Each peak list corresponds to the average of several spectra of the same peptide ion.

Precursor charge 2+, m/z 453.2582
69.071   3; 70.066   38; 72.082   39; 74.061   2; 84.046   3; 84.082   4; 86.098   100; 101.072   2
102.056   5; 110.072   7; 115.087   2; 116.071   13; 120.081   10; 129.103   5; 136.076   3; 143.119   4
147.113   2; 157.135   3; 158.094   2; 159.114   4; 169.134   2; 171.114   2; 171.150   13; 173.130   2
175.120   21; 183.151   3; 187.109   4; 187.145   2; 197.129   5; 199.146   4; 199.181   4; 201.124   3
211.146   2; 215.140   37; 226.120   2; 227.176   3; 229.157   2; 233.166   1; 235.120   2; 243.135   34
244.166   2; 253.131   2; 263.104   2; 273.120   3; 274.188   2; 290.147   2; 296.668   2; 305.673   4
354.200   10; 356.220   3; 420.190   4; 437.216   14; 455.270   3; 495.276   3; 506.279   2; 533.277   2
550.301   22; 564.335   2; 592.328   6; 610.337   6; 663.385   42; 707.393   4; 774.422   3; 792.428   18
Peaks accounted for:
y1+: 175.120
y2+: 290.147
y3+: 437.216
y4+: 550.301
y5+: 663.385
y6+: 792.428
b2+: 243.135
b3+: 356.220
y1-NH3+: 158.094
y2-NH3+: 273.120
y3-NH3+: 420.190
y4-NH3+: 533.277
y6-H2O+: 774.422
a2+: 215.140
internal IL-CO: 199.181
internal IL: 227.176
internal FD: 263.104
imm. E-H2O: 84.046
imm. L/I: 86.098
imm. E: 102.056
imm. F: 120.081
Possible peptides:
* IEILFDR	very high
PTMs: none | Calculated monoisotopic mass: 904.5018 Da | Share of listed intensity explained: 60% | Cleavages seen: 6 of 6

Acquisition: Origin (species): Escherichia coli. How were the ions fragmented? By HCD.